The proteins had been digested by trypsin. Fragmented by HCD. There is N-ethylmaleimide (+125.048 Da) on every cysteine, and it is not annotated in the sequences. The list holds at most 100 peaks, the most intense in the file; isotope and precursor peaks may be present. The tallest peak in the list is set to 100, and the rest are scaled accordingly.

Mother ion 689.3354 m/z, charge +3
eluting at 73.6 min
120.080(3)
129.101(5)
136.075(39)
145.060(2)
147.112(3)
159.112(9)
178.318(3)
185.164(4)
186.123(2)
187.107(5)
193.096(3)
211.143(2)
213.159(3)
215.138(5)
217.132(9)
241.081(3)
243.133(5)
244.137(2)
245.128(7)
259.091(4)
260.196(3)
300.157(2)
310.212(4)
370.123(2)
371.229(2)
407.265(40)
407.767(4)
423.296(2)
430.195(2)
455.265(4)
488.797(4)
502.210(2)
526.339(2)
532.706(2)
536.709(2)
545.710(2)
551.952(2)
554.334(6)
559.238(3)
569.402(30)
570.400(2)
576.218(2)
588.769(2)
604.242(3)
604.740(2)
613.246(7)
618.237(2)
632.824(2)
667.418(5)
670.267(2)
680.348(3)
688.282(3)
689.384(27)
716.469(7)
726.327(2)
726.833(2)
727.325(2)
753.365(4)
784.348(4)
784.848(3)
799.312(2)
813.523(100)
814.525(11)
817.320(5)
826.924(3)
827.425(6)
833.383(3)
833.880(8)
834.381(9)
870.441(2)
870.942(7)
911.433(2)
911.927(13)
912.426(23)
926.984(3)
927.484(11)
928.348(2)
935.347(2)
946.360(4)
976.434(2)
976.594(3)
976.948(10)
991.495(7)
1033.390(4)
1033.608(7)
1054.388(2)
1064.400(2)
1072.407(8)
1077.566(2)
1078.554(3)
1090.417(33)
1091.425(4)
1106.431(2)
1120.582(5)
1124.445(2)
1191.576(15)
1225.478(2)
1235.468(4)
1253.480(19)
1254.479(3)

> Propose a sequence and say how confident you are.
GKDEEEEESGYPFPLVLK
Posterior probability: 0.99
Alternative assignments: n/a

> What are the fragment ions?
147.11  y1
260.20  y2
569.40  y5
716.47  y6
813.52  y7
407.27  y7++
976.59  y8
488.80  y8++
1033.61  y9
186.12  b2
430.20  b4
559.24  b5
817.32  b7
946.36  b8
1033.39  b9
1090.42  b10
545.71  b10++
1253.48  b11
129.10  y1-H2O
670.27  b6-H2O
799.31  b7-H2O
928.35  b8-H2O
1072.41  b10-H2O
536.71  b10-H2O++
1235.47  b11-H2O
618.24  b11-H2O++
1225.48  a11
145.06  internal SG
185.16  internal LV-CO
211.14  internal PL
213.16  internal LV
217.13  internal PF-CO
241.08  internal EE-H2O
245.13  internal PF
259.09  internal EE
310.21  internal PLV
423.30  internal PLVL
455.27  internal PFPL
554.33  internal PFPLV
667.42  internal PFPLVL
120.08  imm(F)
136.08  imm(Y)
407.77  y7++ iso1
570.40  y5 iso1
814.53  y7 iso1
1091.43  b10 iso1
1254.48  b11 iso1

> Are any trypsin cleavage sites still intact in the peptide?
No cut occurred after K2, so the count is 1.

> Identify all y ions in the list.
y1, y2, y5, y6, y7, y8 and y9.

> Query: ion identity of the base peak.
Assignment for m/z 813.523: y7, i.e. the last 7 residues (PFPLVLK), charge 1+.